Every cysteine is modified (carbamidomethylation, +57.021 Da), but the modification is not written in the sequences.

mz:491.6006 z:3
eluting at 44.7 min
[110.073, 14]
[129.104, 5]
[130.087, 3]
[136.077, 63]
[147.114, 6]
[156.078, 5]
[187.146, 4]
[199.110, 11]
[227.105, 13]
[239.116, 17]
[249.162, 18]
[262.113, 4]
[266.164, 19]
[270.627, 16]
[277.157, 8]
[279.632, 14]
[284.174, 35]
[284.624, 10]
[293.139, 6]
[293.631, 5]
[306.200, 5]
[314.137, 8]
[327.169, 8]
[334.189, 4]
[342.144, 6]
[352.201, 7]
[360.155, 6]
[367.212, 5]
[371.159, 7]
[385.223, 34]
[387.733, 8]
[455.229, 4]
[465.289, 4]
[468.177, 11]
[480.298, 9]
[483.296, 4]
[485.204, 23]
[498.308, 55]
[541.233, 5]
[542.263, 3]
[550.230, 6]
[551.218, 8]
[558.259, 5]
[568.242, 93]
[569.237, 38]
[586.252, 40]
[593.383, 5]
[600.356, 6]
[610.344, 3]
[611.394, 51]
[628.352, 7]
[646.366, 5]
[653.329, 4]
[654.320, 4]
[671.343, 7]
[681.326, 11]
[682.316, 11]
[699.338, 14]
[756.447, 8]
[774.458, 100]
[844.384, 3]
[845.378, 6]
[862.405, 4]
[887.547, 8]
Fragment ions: y(1) (147.114), y(2) (284.174), y(3) (385.223), y(4) (498.308), y(5) (611.394), y(5)(2+) (306.200), y(6) (774.458), y(6)(2+) (387.733), y(7) (887.547), b(2) (227.105), b(3) (314.137), b(4) (371.159), b(5) (485.204), b(6) (586.252), b(7) (699.338), b(8) (862.405), y(1)-H2O (129.104), y(1)-NH3 (130.087), y(2)-H2O (266.164), y(3)-H2O (367.212), y(4)-H2O (480.298), y(5)-H2O (593.383), y(6)-H2O (756.447), b(5)-NH3 (468.177), b(6)-H2O (568.242), b(7)-H2O (681.326), b(7)-NH3 (682.316), b(8)-H2O (844.384), b(8)-NH3 (845.378), a(2) (199.110), a(6) (558.259), a(7) (671.343), TH internal (239.116), LY-CO internal (249.162), LY internal (277.157), LTH-H2O internal (334.189), LTH internal (352.201), SGNT internal (360.155), ILTH internal (465.289), imm. H (110.073), imm. Y (136.077)
Proposed sequence: PESGNTLYILTHK 99%
Calculated mass: 1471.7671 Da
Precursor mass error: +8.7 ppm
Cleavages seen: 11 of 12
Organism: Homo sapiens

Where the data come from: The sample material stems from Homo sapiens. Fragmented using HCD.